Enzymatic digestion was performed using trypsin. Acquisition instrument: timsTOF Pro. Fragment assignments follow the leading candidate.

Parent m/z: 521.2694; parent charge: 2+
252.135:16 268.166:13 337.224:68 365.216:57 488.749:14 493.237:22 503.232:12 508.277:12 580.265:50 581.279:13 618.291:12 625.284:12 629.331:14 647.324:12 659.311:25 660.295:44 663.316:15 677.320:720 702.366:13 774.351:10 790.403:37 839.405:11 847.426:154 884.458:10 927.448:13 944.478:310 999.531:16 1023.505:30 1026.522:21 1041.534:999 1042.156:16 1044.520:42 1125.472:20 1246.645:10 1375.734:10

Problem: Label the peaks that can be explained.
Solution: 493.237 (y5), 580.265 (y6 +S), 677.320 (y7 +P), 790.403 (y8 +I), 847.426 (y9 +G), 944.478 (y10 +P), 252.135 (b3 +PPG), 365.216 (b4 +I), 659.311 (y7-H2O), 660.295 (y7-NH3), 927.448 (y10-NH3), 337.224 (a4), 1041.534 (prec), 268.166 (int PGI)

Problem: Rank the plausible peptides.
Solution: PPGIPSSGSSR, firm, 99%

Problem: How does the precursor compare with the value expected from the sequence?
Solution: The deviation from the calculated m/z of 521.2698 is -0.8 ppm.

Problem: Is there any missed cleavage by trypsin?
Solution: No missed sites.

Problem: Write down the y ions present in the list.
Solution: y5, y6, y7, y8, y9 and y10.

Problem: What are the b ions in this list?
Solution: b3 and b4.